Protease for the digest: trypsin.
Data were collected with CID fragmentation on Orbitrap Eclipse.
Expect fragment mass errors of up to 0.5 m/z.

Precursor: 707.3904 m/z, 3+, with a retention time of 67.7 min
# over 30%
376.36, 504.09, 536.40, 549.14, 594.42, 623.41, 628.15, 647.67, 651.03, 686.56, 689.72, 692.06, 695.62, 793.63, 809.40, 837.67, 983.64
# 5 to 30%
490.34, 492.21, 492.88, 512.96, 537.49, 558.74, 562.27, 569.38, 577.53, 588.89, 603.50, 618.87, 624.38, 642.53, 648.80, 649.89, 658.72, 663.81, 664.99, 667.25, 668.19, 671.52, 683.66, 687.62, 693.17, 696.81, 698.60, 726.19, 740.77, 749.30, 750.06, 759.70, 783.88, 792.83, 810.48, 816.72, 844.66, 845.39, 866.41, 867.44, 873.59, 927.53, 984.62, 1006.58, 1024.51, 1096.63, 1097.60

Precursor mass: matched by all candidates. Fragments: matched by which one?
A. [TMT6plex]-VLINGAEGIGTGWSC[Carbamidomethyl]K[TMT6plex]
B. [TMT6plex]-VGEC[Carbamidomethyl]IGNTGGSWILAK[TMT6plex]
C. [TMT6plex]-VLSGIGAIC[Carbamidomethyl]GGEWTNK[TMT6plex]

Best fit: A

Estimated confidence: confident, 99%
Fragment matches: 647.67 [b12-H2O^2+]; 623.41 [y3]; 536.40 [y2]; 628.15 [b11^2+]; 549.14 [b9^2+]; 809.40 [y4]; 983.64 [b8]; 376.36 [y1]; 512.96 [y7^2+]; 577.53 [b10^2+]; 1096.63 [b9]; 866.41 [y5]; 1006.58 [y7-H2O]; 1024.51 [y7]; 624.38 [y3 isotope]; 867.44 [y5 isotope]; 1097.60 [b9 isotope]; 984.62 [b8 isotope]; 569.38 [y8^2+]; 810.48 [y4 isotope]